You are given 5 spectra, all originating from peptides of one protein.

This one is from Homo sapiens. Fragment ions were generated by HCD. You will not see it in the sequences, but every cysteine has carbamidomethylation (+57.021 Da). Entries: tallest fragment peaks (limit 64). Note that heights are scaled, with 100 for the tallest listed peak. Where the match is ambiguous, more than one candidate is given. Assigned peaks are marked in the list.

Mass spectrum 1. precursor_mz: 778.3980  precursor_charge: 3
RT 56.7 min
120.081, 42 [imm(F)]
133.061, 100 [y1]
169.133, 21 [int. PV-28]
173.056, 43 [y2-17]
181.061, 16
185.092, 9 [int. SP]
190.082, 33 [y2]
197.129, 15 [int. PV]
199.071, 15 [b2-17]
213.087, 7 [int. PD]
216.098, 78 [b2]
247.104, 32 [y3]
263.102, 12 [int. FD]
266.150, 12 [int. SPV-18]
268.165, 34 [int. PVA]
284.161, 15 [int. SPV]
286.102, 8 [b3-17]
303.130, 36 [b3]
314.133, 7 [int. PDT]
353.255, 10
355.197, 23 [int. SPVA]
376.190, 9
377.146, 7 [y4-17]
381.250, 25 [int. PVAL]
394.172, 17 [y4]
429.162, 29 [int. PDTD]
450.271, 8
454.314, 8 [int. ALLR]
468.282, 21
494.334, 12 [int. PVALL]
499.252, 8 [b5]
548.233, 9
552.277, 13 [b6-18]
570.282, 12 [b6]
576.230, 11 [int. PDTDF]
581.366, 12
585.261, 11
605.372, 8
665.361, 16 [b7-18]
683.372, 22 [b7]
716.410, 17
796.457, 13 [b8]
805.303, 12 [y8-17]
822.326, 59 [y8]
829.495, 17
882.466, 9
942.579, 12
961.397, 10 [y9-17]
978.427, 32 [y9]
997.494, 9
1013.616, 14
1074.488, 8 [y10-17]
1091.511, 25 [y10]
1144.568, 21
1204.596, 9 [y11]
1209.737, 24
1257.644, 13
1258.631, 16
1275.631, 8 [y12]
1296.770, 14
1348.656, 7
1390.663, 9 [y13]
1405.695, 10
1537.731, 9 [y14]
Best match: SQSPVALLFDALLRPDTDFGGN - very high, 99%

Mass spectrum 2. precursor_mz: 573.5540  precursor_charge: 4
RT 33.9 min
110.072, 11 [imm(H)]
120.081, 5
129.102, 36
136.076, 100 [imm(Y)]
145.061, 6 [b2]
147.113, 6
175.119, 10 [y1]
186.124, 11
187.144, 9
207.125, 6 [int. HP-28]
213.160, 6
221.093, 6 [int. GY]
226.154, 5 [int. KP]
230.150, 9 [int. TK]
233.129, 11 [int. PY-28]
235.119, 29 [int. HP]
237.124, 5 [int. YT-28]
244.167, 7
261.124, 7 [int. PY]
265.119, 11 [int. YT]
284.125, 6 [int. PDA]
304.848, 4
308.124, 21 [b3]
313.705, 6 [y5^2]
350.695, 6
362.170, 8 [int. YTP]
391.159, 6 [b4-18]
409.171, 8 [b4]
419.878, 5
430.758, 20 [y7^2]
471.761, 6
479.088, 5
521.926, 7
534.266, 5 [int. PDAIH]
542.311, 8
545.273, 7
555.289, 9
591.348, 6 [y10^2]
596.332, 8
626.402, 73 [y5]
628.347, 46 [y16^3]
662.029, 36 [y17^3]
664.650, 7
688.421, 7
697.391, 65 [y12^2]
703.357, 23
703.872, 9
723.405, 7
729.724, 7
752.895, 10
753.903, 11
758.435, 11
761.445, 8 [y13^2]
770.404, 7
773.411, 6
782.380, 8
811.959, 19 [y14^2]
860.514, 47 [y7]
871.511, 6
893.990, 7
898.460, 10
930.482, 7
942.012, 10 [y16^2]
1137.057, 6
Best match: SGYTPYTKPDAIHPHPLLQR - very high, 99%

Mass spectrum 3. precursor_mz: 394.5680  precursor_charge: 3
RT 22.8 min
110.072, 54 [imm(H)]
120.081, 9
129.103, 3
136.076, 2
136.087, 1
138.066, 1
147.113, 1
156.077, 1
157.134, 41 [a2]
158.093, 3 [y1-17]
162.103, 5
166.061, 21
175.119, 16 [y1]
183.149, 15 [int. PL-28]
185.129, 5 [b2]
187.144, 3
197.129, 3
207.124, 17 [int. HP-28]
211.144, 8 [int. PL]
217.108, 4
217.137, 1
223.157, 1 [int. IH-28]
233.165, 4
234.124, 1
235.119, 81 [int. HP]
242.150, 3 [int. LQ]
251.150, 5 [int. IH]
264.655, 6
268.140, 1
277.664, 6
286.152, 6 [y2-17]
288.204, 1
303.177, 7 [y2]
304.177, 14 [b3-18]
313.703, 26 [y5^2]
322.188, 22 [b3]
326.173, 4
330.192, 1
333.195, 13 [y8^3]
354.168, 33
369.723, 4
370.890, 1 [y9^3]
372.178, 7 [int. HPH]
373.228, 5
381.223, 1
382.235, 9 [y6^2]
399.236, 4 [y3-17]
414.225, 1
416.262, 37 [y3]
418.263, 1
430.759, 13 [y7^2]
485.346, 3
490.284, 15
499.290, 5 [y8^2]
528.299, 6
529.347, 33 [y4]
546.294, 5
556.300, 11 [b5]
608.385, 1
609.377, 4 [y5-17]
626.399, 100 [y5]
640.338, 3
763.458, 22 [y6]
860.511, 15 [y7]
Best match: AIHPHPLLQR - very high, 99%

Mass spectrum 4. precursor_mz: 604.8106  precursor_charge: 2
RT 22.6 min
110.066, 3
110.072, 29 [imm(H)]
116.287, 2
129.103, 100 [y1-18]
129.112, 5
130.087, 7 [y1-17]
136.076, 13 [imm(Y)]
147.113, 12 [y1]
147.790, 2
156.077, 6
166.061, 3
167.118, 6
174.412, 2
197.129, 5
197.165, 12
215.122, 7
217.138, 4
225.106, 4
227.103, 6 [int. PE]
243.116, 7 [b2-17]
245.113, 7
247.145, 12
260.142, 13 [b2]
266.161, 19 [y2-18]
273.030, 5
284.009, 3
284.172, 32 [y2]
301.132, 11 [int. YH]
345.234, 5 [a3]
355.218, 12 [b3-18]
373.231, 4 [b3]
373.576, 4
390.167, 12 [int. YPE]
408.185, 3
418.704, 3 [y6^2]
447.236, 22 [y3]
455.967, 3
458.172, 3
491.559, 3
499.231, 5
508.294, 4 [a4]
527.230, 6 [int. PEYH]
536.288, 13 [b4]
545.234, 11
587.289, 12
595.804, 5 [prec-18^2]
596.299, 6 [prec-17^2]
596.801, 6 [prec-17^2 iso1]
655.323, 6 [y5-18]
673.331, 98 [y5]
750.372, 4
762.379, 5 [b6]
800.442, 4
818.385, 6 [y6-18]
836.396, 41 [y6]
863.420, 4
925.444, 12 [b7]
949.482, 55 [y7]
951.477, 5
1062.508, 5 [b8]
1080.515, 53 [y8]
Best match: KMLYPEYHK - very high, 99%

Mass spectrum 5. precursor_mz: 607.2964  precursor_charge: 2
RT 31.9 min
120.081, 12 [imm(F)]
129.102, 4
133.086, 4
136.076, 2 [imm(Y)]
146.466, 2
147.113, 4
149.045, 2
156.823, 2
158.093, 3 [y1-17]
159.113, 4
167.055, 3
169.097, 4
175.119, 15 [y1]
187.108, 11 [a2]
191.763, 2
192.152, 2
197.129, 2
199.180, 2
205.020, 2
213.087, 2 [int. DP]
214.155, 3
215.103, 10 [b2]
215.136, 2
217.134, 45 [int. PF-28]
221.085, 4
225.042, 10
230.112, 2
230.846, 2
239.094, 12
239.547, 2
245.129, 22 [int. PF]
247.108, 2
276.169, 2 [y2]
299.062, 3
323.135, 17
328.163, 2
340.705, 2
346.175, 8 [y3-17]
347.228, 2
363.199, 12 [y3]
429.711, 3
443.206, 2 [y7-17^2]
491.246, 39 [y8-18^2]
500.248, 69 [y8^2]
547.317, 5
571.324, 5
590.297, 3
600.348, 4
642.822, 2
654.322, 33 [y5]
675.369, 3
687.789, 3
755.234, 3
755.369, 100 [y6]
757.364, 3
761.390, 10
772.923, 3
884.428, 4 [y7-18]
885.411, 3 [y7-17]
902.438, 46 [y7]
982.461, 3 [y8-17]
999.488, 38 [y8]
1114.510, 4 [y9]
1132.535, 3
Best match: VDPFTYQSTR - very high, 99%

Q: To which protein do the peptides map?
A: Oxidative stress-induced growth inhibitor 1 (OSGIN1, Q9UJX0).

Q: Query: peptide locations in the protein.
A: SGYTPYTKPDAIHPHPLLQR (36-55), AIHPHPLLQR (46-55), SQSPVALLFDALLRPDTDFGGN (81-102), KMLYPEYHK (331-339), VDPFTYQSTR (429-438).

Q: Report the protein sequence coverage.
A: Together they cover 61 out of 477 residues (13%).